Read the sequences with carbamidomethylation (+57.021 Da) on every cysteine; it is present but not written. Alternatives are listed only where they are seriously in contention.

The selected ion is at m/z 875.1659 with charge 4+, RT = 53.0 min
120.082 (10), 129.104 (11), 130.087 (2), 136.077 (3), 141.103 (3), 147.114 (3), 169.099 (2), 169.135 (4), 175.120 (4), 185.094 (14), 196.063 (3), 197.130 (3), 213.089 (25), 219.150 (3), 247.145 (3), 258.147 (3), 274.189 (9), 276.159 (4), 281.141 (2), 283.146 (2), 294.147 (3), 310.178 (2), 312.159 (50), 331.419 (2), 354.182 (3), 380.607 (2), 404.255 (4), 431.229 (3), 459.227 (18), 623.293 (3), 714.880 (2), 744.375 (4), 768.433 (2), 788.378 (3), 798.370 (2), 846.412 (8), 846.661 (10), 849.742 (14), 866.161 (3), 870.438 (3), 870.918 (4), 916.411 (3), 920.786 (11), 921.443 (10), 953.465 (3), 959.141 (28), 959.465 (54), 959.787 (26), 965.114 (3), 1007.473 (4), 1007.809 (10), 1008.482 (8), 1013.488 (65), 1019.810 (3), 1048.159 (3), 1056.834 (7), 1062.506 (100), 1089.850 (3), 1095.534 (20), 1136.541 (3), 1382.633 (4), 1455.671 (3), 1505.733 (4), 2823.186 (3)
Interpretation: DPVFYDTLGEEAREEEEGIREEEEQLKEK with an M+1 precursor (confidence 90%)
Modified residues: none
Formula: C149H230N38O59
Calculated monoisotopic mass: 3495.6165 Da
Explained intensity: 63%
Bonds covered: 10 of 28
Precursor neutral mass: 3496.634 Da (M+1 peak)
Ions assigned: y26³⁺ 1062.506, y25³⁺ 1013.488, b3 312.159, y24³⁺ 959.141, b2 213.089, y27³⁺ 1095.534, b4 459.227, a2 185.094, y23³⁺ 920.786, y1-H2O 129.104, immonium F 120.082, b9 1008.482, int(PV-CO) 169.135, y3 404.255, y18³⁺ 744.375, y2 276.159, y2-H2O 258.147, y1 147.114, b3-H2O 294.147, immonium Y 136.077, int(VF) 247.145, int(PV) 197.130, int(VF-CO) 219.150, y1-NH3 130.087

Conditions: The sample was sourced from Homo sapiens. Digested with trypsin. Fragmented by HCD.